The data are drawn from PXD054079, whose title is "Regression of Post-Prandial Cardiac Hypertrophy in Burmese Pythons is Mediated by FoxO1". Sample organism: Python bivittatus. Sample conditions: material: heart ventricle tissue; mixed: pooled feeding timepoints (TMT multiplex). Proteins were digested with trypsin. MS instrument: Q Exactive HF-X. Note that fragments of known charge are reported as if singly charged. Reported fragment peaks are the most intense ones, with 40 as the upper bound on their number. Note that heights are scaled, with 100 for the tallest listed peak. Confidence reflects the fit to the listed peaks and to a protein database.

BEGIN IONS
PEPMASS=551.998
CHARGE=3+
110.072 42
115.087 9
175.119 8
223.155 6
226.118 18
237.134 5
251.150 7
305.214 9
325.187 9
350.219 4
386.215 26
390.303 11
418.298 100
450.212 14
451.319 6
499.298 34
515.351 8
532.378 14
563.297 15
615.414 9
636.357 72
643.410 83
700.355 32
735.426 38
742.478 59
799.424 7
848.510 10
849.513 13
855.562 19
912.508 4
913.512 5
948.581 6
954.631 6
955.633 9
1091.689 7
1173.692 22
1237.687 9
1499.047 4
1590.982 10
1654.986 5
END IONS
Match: (tmtpro)-IPQVLVHLGAM(ox)R [secure, 99%]
Modifications: a TMTpro tag on the N-terminus and oxidation on M11
Formula: C68[13C]7H129N19[15N]2O18S
Calculated mass: 1652.9721 Da
Intensity explained: 86%
Backbone bonds with an ion: 9 of 11
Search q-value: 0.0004
Species: Python bivittatus
Observed mass: 1652.972 Da
Stretches of unproven order: G9-M11
Annotation: 110.072 -> Imm-H; 175.119 -> y1; 223.155 -> int. HL-CO; 226.118 -> int. PQ; 237.134 -> int. VH; 251.150 -> int. HL; 305.214 -> whole tag; 325.187 -> int. PQV; 350.219 -> int. LVH; 386.215 -> y4-CH4SO; 390.303 -> a1; 418.298 -> b1; 450.212 -> y4; 499.298 -> y5-CH4SO; 515.351 -> b2; 563.297 -> y5; 615.414 -> a3; 636.357 -> y6-CH4SO; 643.410 -> b3; 700.355 -> y6; 735.426 -> y7-CH4SO; 742.478 -> b4; 799.424 -> y7; 848.510 -> y8-CH4SO; 855.562 -> b5; 912.508 -> y8; 954.631 -> b6; 1091.689 -> b7